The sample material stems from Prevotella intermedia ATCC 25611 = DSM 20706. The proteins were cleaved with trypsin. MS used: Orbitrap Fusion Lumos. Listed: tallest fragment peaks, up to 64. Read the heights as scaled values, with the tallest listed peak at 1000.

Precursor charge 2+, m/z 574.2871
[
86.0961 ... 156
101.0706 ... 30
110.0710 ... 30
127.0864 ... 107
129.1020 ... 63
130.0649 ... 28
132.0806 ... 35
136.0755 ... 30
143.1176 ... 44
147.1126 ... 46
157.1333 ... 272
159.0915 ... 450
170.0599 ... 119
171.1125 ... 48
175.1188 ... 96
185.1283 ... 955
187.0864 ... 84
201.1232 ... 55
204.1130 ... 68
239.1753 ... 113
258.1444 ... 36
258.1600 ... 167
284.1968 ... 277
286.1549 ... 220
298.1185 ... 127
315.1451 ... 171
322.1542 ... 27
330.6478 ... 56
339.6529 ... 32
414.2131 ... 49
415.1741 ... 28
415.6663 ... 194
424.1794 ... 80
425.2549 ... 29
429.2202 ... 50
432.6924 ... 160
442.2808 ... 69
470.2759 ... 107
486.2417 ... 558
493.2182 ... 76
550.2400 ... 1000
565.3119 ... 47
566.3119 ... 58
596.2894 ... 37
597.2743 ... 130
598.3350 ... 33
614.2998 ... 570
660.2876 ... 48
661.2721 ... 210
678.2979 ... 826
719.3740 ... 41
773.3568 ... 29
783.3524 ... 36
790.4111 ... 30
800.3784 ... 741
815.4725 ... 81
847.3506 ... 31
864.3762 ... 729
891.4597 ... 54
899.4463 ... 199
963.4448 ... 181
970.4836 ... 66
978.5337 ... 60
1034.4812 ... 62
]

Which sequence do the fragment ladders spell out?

The precursor's neutral mass is 1146.560 Da, given m/z 574.2871 and charge 2+.

For the y series, read from the C-terminus and start from water plus a proton (19.018):
y1 175.1188: +156.1010 = R
y2 322.1542: +147.0354 = M(+15.99)
y4 493.2182: +171.0640 = perhaps G + N (order unknown)
y5 550.2400: +57.0218 = G
y6 678.2979: +128.0579 = Q
y7 864.3762: +186.0783 = W
y8 963.4448: +99.0686 = V
y9 1034.4812: +71.0364 = A
Spacing between the final y ion and MH+: 113.09 = L/I

b ions: N-terminus first, starting mass one proton (1.007):
b2 185.1283: +184.1210 = perhaps A + L/I (order unknown)
b3 284.1968: +99.0685 = V
b4 470.2759: +186.0791 = W
b5 598.3350: +128.0591 = Q

Result: LAVWQG[gap 171.0640]M[Oxidation]R, incomplete where a mass is shown. I and L are not distinguished.

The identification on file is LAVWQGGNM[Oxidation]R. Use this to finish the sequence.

171.0640: GN, 171.064 by calculation
Whole peptide: calculated 1146.560 Da, measured 1146.560.

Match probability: 99%
Peak annotations: {"86.0961": "imm L/I", "101.0706": "imm Q", "143.1176": "internal-AV-CO", "157.1333": "a(2)", "159.0915": "imm W", "171.1125": "internal-AV", "175.1188": "y(1)", "185.1283": "b(2)", "258.1600": "internal-VW-CO", "284.1968": "b(3)", "286.1549": "internal-VW", "315.1451": "internal-WQ", "322.1542": "y(2)", "339.6529": "y(6)^2", "414.2131": "internal-VWQ", "424.1794": "y(7)-NH3^2", "429.2202": "y(4)-CH4SO", "432.6924": "y(7)^2", "442.2808": "a(4)", "470.2759": "b(4)", "486.2417": "y(5)-CH4SO", "493.2182": "y(4)", "550.2400": "y(5)", "598.3350": "b(5)", "614.2998": "y(6)-CH4SO", "661.2721": "y(6)-NH3", "678.2979": "y(6)", "800.3784": "y(7)-CH4SO", "847.3506": "y(7)-NH3", "864.3762": "y(7)", "899.4463": "y(8)-CH4SO", "963.4448": "y(8)", "970.4836": "y(9)-CH4SO", "1034.4812": "y(9)"}
Probable co-eluting peptide: TGVTAGC[Carbamidomethyl]IIEK [z=2] - y(1) 147.1126, b(3) 258.1444, y(6) 719.3740, y(7) 790.4111, y(8) 891.4597